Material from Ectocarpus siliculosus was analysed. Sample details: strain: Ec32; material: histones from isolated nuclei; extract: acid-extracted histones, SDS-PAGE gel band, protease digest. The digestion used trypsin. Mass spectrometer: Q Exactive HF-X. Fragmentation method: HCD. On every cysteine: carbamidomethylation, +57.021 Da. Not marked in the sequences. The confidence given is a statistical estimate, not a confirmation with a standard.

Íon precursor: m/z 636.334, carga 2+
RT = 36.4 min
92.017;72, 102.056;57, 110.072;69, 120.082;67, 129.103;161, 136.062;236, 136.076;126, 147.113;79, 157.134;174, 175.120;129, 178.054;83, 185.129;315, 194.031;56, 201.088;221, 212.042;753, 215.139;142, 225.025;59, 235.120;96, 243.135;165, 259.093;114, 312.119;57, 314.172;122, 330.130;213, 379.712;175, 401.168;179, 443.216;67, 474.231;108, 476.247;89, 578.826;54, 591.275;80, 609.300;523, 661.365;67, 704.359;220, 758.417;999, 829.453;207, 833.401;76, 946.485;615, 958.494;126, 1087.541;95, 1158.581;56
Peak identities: immonium E = 102.056, a2 = 157.134, y1 = 175.120, b2 = 185.129, internal AEE-H2O = 312.119, b3 = 314.172, internal AEE = 330.130, y8++ = 379.712, internal AEEA = 401.168, b4 = 443.216, y7 = 661.365, y8 = 758.417, y9 = 829.453, y10 = 958.494, y11 = 1087.541, y12 = 1158.581
Match: IAEEAPGSSVGVR
Estimated probability: 0.99
Modifications: none
Elemental formula: C53H90N16O20
Calculated mass: 1270.6517 Da
Matched intensity: 42%
Bonds covered: 7 of 12
Precursor neutral mass: 1270.653 Da
Residues the ladder does not order: G7-V12